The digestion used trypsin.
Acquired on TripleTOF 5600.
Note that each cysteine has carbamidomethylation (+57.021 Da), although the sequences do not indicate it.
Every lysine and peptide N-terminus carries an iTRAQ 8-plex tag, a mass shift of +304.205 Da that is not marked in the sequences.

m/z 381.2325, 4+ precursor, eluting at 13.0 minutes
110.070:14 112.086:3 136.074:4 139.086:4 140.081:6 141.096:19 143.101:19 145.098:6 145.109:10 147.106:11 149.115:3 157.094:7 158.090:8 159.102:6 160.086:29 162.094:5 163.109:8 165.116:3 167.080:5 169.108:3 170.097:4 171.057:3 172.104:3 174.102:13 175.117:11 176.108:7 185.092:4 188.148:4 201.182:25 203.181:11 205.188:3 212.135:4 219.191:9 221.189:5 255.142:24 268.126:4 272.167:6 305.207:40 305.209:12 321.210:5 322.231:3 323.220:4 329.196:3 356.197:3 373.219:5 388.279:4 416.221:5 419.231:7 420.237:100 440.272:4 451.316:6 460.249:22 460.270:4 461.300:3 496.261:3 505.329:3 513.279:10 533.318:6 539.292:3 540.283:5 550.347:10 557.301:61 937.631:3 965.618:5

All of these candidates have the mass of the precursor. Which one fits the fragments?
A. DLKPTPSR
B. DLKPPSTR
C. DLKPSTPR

C
Matched b and y ions: 6 for A, 6 for B and 8 for C.

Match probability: 0.99
Labelled peaks:
420.237	b1
557.301	y5
255.142	y2-NH3
460.249	y4
305.209	intact tag
175.117	y1
158.090	y1-NH3
157.094	internal PS-CO
272.167	y2
140.081	y5(4+)
533.318	b2
965.618	b3
167.080	internal PS-H2O
373.219	y3
185.092	internal PS
112.086	Imm-R-NH3
937.631	a3
505.329	a2
539.292	y5-H2O